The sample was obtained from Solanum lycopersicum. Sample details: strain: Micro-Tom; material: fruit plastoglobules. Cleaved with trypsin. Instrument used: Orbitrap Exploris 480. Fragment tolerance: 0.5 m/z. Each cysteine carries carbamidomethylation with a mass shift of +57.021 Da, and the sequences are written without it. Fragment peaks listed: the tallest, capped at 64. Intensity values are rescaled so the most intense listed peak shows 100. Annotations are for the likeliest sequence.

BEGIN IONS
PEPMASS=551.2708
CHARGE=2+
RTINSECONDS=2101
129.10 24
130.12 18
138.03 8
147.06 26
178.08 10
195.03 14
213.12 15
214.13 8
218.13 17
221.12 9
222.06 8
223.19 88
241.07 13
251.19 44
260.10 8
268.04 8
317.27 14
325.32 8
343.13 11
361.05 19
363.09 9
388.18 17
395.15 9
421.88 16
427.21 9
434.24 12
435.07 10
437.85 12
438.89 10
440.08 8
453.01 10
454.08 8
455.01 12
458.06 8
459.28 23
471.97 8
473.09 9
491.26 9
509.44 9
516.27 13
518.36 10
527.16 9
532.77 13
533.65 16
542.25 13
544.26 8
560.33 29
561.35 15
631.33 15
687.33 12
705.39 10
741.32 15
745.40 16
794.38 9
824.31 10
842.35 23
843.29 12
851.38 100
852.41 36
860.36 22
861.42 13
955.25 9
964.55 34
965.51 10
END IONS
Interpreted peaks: y1 147.06; y2 260.10; y7 794.38; y8 851.38; y9 964.55; b2 251.19; b7 741.32; b8 842.35; y1-H2O 129.10; y4-NH3 459.28; y5-NH3 560.33; b8-H2O 824.31; a2 223.19; precursor-H2O^2 542.25; b8 13C 843.29; y8 13C 852.41; y9 13C 965.51
Proposed sequence: HIGGCTDTIK [0.99]
Elemental formula: C45H76N14O16S
Monoisotopic mass: 1100.5284 Da
Backbone bonds with an ion: 6 of 9
Source protein: Glutaredoxin domain-containing protein (LOC101265835, A0A3Q7H1V8)
Protein positions: 153-162
Observed mass: 1100.527 Da
Order not shown by the fragments: G4-D7